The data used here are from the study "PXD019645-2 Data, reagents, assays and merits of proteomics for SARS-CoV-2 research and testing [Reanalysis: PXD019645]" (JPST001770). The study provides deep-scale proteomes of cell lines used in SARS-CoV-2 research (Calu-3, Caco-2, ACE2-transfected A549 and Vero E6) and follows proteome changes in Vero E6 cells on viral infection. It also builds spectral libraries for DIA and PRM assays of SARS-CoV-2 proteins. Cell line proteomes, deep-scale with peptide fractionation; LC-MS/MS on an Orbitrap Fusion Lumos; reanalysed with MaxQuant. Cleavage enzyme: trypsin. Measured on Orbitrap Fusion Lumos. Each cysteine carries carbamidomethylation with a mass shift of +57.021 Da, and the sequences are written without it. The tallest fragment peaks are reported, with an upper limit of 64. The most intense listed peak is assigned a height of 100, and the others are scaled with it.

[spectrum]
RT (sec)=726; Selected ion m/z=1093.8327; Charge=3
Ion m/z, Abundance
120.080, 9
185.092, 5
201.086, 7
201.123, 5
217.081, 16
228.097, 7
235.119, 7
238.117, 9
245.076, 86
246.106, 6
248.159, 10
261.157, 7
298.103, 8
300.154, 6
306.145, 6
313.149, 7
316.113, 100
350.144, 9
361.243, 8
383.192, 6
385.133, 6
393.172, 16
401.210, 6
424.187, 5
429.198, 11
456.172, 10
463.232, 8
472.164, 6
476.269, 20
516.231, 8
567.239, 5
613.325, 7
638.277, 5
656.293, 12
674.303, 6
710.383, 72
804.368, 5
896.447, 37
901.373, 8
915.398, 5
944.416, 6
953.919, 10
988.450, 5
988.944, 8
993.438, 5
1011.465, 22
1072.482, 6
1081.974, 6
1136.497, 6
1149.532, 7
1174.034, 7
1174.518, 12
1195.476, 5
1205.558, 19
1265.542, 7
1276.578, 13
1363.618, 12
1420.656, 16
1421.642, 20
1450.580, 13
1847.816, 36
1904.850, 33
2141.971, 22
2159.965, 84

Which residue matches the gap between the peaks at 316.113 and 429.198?
The gap is 113.085, which matches leucine or isoleucine (L/I), residue mass 113.084.

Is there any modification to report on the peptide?
No modification to report.

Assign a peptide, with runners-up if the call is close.
DEALSSAFLGEPSAGPGSWGSAGHDGEPHDLTK (very high)

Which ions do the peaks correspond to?
316.113 is b3, 245.076 is b2, 2159.965 is y22, 710.383 is y6, 896.447 is y8, 1847.816 is y18, 1904.850 is y19, 2141.971 is y22-H2O, 1011.465 is y9, 476.269 is y4, 1205.558 is y11, 1420.656 is y14, 217.081 is a2, 1276.578 is y12, 656.293 is b7-H2O, 1363.618 is y13, 429.198 is b4, 248.159 is y2, 350.144 is internal-PHD, 120.080 is immonium F, 361.243 is y3, 988.944 is y20^2+ isotope, 463.232 is internal-PHDL, 298.103 is b3-H2O, 516.231 is b5, 201.086 is internal-EA, 228.097 is internal-SSA-H2O, 313.149 is internal-PSAG, 613.325 is y5, 261.157 is internal-FL, 235.119 is internal-PH, 1136.497 is y23-NH3^2+, 674.303 is b7, 944.416 is y19-NH3^2+, 246.106 is internal-SSA, 306.145 is internal-SAF, 300.154 is internal-LGE, 201.123 is internal-LS, 915.398 is y18-H2O^2+, 185.092 is internal-PS, 988.450 is y20^2+

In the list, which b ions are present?
b2, b3, b4, b5 and b7.

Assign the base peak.
That peak, m/z 316.113, is b3: the first 3 residues (DEA), charge 1+.

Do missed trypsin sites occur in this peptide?
The peptide contains none.